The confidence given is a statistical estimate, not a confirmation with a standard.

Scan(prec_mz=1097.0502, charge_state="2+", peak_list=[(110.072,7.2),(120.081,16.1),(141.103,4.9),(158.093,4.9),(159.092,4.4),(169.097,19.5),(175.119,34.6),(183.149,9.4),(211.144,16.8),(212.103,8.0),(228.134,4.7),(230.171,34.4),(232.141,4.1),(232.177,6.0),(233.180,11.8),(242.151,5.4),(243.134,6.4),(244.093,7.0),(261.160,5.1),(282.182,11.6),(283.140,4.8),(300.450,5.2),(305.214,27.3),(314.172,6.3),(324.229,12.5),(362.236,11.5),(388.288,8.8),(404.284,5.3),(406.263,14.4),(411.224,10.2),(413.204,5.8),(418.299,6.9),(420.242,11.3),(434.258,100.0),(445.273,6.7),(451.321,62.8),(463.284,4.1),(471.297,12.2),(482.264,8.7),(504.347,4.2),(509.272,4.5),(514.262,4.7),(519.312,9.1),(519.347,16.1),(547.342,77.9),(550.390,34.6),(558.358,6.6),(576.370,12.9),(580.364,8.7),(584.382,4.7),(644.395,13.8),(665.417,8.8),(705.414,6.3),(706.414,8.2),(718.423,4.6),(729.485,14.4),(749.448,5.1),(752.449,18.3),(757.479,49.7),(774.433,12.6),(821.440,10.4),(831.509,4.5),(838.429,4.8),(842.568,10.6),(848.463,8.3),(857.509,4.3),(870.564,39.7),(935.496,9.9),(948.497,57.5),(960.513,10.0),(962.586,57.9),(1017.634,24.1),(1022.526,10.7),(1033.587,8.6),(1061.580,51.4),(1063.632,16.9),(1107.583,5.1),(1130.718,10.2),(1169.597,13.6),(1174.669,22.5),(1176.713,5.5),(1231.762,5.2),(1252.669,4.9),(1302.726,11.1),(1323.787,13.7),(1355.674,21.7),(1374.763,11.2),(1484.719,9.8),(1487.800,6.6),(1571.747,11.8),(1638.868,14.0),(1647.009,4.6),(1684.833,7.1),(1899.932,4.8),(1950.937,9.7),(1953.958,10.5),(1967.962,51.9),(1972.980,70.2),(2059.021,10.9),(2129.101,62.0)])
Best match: (+304.21)-GM(+15.99)LSEWFSSGFLNLER (0.90)
Modifications: a TMTpro tag on the N-terminus and oxidation on M2 | Elemental formula: C93[13C]7H150N22[15N]2O29S | Monoisotopic mass: 2192.0897 Da | Mass error: -1.7 ppm | Intensity explained: 15% | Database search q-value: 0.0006 | Neutral mass: 2192.086 Da
Marked peaks:
175.119  y1
305.214  cleaved tag
1355.674  y11
120.081  immonium F
1169.597  y10
774.433  b5-CH4SO
1571.747  y13
362.236  b1
1022.526  y9
960.513  b6-CH4SO
935.496  y8
1484.719  y12
848.463  y7
1684.833  y14
445.273  b2-CH4SO
558.358  b3-CH4SO
1107.583  b7-CH4SO
158.093  y1-NH3
838.429  b5
514.262  y4-NH3
509.272  b2
159.092  immonium W

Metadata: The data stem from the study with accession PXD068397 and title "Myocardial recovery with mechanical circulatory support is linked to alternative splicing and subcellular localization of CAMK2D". The biological source of the sample is Homo sapiens. Enzymatic digestion was performed using trypsin. Spectra were acquired on Q Exactive HF-X. Fragment peaks have been charge-reduced to 1+ wherever their charge could be determined.